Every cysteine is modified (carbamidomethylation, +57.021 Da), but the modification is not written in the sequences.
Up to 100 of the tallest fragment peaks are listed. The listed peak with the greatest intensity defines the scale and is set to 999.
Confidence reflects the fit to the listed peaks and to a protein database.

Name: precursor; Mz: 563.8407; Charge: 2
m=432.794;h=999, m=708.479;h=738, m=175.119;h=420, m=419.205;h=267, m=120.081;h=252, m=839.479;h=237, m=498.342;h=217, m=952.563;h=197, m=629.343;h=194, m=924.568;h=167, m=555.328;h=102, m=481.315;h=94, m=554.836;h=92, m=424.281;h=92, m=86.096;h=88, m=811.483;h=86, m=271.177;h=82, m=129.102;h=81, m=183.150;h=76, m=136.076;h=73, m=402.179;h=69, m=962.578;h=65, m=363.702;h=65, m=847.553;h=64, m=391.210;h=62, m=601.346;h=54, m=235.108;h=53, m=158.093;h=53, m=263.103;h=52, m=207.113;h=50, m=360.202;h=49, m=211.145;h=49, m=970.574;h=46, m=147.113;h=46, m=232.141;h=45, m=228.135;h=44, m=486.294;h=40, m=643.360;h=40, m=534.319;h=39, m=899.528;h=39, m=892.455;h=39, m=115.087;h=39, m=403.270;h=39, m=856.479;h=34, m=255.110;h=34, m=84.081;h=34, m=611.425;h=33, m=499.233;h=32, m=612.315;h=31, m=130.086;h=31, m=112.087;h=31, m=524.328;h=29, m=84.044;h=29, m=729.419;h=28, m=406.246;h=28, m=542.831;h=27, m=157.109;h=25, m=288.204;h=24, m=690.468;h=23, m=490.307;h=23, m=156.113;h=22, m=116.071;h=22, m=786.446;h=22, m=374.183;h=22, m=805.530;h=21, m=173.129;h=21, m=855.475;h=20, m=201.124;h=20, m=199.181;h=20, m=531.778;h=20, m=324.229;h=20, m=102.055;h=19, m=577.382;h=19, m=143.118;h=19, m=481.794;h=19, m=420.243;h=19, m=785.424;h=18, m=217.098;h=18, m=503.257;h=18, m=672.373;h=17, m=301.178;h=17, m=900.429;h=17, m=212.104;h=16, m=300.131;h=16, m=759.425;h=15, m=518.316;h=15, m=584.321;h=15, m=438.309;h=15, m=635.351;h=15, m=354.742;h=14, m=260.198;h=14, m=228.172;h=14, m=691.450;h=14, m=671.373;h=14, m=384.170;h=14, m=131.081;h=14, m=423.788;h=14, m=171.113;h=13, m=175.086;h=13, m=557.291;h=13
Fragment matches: 175.119 [y1+ +R], 288.204 [y2+ +L], 498.342 [y4+ +PL], 611.425 [y5+ +I], 708.479 [y6+ +P], 354.742 [y6++], 432.794 [y7++ +R], 490.307 [y8++ +D], 263.103 [b2+ +FD], 419.205 [b3+ +R], 629.343 [b5+ +PI], 363.702 [b6++ +P], 839.479 [b7+ +L], 420.243 [b7++], 952.563 [b8+ +L], 157.109 [y1-H2O+], 158.093 [y1-NH3+], 271.177 [y2-NH3+], 481.315 [y4-NH3+], 691.450 [y6-NH3+], 847.553 [y7-NH3+], 424.281 [y7-NH3++], 962.578 [y8-NH3+], 481.794 [y8-NH3++], 402.179 [b3-NH3+], 499.233 [b4-NH3+], 612.315 [b5-NH3+], 235.108 [a2+], 391.210 [a3+], 601.346 [a5+], 811.483 [a7+], 924.568 [a8+], 554.836 [prec-H2O++], 555.328 [prec-NH3++], 183.150 [int PI-CO], 211.145 [int PI], 324.229 [int IPL], 86.096 [imm. L/I], 112.087 [imm. R-NH3], 120.081 [imm. F]
Proposed peptide: FDRPIPLLR
Posterior probability: 99%
Also possible: n/a
Calculated mass: 1125.6659 Da; Precursor mass error: +0.9 ppm; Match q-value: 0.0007; Source protein: Uncharacterized protein (KIW84_032157, A0A9D4XUD1); Location: 25-33; Taxon: Pisum sativum; Observed mass: 1125.667 Da

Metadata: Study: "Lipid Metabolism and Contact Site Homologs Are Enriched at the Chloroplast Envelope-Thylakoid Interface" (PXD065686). Sample origin: Lathyrus oleraceus. Sample details: material: chloroplast membrane fraction; extract: sucrose gradient membrane fraction, in-gel tryptic digest. The proteins were cleaved with trypsin. The spectra were recorded on Orbitrap Eclipse.